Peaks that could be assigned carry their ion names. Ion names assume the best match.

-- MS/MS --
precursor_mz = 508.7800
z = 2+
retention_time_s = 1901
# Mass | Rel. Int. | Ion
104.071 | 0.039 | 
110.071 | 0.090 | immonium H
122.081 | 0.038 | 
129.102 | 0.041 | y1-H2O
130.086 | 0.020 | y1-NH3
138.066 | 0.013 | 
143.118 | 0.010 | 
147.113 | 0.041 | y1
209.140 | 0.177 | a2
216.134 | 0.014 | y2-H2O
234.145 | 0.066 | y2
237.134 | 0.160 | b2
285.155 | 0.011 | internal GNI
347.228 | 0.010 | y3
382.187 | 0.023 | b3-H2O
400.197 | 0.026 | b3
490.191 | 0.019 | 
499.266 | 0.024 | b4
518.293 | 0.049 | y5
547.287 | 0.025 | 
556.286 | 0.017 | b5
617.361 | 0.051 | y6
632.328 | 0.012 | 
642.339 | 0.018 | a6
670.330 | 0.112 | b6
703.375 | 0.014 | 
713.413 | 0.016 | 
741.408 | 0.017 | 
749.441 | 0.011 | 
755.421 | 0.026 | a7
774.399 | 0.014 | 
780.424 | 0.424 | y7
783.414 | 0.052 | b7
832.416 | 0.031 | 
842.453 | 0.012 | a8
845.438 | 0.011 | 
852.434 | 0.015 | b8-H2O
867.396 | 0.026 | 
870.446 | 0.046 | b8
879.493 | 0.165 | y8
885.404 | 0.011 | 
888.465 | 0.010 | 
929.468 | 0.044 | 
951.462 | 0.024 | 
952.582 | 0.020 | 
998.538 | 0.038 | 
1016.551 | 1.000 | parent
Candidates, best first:
#1 HVYVGNISK (0.99)
Modified residues: none
Calculated monoisotopic mass: 1015.5451 Da
Precursor mass error: +0.4 ppm
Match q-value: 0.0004
Taxon: Homo sapiens

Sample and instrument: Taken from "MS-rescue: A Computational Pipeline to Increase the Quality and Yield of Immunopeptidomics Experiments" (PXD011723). Sample from Homo sapiens. Immunopeptidomics of the Jurkat T-cell leukemia line, in which HLA class I peptides were isolated after cell lysis with different detergents at concentrations above or below their critical micelle concentration. The data serve to test a computational pipeline that refines peptide-spectrum assignment using the HLA allele binding specificities of the cell line. Sample conditions: strain: Jurkat; material: cells; health: T-cell acute lymphoblastic leukemia; treatment: lysis with sodium deoxycholate; dose: 0.25% (w/v); extract: HLA class I immunoprecipitation (W6/32); fraction: pooled odd fractions. The analysis was done without digesting the sample with a protease. Acquisition instrument: Orbitrap Fusion Lumos.